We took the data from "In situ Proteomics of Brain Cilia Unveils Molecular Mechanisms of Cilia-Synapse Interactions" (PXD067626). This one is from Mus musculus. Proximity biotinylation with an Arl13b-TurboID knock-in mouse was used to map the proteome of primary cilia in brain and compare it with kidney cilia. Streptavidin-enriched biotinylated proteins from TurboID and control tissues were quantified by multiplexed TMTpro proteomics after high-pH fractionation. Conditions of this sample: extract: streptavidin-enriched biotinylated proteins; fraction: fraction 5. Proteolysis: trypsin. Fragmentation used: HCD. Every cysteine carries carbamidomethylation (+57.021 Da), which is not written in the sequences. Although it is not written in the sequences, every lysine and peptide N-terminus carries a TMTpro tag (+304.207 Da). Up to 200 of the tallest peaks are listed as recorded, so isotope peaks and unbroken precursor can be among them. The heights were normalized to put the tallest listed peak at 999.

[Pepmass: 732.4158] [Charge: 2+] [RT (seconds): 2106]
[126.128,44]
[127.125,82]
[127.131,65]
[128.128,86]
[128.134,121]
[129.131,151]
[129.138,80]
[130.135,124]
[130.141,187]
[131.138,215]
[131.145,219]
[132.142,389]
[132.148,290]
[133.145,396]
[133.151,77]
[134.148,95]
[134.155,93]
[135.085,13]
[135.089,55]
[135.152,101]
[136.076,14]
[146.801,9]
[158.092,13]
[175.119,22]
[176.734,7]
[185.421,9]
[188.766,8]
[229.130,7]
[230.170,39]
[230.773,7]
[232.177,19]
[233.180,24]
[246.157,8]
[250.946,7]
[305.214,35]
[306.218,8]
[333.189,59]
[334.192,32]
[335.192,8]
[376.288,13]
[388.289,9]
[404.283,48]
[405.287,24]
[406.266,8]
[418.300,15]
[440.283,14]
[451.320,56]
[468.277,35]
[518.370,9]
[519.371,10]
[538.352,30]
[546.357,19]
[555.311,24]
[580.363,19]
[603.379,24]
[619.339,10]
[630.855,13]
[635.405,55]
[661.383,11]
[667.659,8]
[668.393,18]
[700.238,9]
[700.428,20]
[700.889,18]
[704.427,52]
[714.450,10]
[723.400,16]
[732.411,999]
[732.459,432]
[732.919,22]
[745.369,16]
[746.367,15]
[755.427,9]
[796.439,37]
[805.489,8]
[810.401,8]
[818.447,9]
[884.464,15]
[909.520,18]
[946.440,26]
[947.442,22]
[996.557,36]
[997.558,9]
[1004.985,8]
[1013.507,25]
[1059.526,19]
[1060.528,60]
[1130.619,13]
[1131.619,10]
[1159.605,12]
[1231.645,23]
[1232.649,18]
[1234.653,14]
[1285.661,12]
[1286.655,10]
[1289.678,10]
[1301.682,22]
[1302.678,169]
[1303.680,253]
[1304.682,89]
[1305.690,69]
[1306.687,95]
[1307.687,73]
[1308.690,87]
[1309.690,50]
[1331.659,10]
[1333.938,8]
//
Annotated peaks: y1 +K at 451.320 | y2 +E at 580.363 | y4 +SE at 796.439 | y5 +I at 909.520 | y6 +S at 996.557 | b1 +Y at 468.277 | b2 +S at 555.311 | b3 +I at 668.393 | b4 +S at 755.427 | b5 +E at 884.464 | b6 +E at 1013.507 | a1 at 440.283 | precursor-H2O^2 at 723.400 | precursor^2 at 732.411 | Y immonium at 136.076 | intact tag at 305.214 | reporter ion at 126.128 | reporter ion at 127.125 | reporter ion at 127.131 | reporter ion at 128.128 | reporter ion at 128.134 | reporter ion at 129.131 | reporter ion at 129.138 | reporter ion at 130.135 | reporter ion at 130.141 | reporter ion at 131.138 | reporter ion at 131.145 | reporter ion at 132.142 | reporter ion at 132.148 | reporter ion at 133.145 | reporter ion at 133.151 | reporter ion at 134.148 | reporter ion at 134.155 | reporter ion at 135.152 | intact tag+i at 306.218 | precursor^2+i at 732.919 | y6+i at 997.558
Ranking:
1. YSISEEK	98%
Chemical formula: C53[13C]14H108N10[15N]4O21 | Error: +0.4 ppm | Backbone bonds with an ion: 6 of 6 | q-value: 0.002 | Order taken from the database: none